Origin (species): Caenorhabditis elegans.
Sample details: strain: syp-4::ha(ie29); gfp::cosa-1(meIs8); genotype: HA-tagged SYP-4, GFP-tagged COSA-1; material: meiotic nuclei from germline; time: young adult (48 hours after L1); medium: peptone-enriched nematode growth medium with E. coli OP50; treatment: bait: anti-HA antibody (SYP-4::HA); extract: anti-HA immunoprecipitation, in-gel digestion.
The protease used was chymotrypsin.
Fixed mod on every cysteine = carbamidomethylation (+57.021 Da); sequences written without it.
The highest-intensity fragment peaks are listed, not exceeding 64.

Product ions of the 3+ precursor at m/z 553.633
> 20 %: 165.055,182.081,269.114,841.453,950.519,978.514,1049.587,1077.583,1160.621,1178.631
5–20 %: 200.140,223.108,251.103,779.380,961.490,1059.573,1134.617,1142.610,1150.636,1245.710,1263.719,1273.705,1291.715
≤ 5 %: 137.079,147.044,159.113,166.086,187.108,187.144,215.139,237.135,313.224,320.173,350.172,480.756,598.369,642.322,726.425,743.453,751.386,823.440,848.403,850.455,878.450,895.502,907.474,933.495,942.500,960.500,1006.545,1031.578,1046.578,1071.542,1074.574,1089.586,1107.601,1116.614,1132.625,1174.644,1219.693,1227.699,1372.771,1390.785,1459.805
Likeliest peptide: AKIERAGDHVTIVSY (confidence 99%)
PTMs: none
Monoisotopic mass: 1657.8788 Da
Protein's organism: Caenorhabditis elegans
Termini: one end was not made by the enzyme
Ion assignments: 182.081 y1 | 269.114 y2 | 200.140 b2 | 313.224 b3 | 598.369 b5 | 726.425 b7 | 841.453 b8 | 978.514 b9 | 1077.583 b10 | 1178.631 b11 | 1291.715 b12 | 1390.785 b13 | 251.103 y2-H2O | 350.172 y3-H2O | 823.440 b8-H2O | 960.500 b9-H2O | 961.490 b9-NH3 | 480.756 b9-H2O++ | 1059.573 b10-H2O | 1160.621 b11-H2O | 1273.705 b12-H2O | 1372.771 b13-H2O | 1459.805 b14-H2O | 950.519 a9 | 1049.587 a10 | 1150.636 a11 | 1263.719 a12 | 159.113 int VS-CO | 187.108 int VS | 187.144 int TI-CO | 215.139 int TI | 237.135 int HV